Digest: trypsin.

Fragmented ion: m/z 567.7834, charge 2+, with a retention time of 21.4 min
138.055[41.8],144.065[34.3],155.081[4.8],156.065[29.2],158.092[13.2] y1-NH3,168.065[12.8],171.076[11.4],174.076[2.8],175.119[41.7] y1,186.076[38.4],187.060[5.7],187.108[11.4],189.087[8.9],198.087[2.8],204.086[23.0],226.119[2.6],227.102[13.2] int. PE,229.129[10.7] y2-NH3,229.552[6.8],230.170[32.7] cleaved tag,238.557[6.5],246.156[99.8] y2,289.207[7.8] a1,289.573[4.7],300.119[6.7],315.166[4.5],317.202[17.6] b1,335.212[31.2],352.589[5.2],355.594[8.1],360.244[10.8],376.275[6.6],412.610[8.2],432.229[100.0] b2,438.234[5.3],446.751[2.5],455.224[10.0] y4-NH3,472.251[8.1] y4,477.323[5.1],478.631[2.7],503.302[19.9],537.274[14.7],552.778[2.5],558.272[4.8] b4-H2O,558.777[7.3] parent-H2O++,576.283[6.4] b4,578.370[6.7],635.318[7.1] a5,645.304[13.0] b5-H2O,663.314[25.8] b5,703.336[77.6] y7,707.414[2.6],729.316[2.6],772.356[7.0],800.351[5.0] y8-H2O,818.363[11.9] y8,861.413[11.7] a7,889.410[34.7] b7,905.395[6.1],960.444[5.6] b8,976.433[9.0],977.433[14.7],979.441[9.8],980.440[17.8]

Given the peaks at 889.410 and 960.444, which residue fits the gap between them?
Between the peaks lies a gap of 71.034, matching alanine (A), for which the residue mass is 71.037.

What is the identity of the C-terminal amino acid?
R (arginine).

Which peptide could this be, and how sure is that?
(+229.16)-SN(+0.98)GSSPEAR, 0.99

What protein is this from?
Tripartite motif-containing protein 29 (TRIM29, Q14134), residues 9 to 17.

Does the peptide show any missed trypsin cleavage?
The peptide contains none.

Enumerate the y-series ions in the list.
y1, y2, y4, y7 and y8.

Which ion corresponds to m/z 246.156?
m/z 246.156 represents y2, namely the last 2 residues (AR), charge 1+.